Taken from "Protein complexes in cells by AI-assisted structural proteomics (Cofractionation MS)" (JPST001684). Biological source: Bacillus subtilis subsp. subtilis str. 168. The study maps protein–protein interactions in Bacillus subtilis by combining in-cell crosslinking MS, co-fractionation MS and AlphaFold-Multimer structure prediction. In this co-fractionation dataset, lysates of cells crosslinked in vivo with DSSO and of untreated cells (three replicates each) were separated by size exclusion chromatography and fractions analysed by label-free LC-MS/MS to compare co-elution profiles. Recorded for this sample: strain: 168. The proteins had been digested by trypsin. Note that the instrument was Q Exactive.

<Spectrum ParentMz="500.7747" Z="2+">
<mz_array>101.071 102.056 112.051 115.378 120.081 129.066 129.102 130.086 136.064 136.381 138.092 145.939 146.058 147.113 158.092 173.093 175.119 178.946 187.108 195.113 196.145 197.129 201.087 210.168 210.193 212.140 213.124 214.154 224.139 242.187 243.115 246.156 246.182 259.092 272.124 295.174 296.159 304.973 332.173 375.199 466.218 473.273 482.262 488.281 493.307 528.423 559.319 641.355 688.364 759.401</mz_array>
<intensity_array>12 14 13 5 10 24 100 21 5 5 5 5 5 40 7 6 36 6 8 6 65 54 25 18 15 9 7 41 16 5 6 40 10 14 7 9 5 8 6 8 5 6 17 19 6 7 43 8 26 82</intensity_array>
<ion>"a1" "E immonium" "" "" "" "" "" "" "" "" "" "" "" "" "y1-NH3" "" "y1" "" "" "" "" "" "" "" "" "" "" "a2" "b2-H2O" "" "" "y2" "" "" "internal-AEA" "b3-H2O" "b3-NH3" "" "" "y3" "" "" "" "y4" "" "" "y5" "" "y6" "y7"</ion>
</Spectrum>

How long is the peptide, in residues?
Length: 9 residues.

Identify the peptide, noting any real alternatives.
1. QIAEALEAR [99%]

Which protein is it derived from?
Probable RNA-binding protein YqeI (yqeI, P54454), residues 35 to 43.

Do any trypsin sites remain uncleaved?
Zero missed sites.

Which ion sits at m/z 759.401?
m/z 759.401: y7, the last 7 residues (AEALEAR), charge 1+.

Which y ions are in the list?
y1, y2, y3, y4, y5, y6 and y7.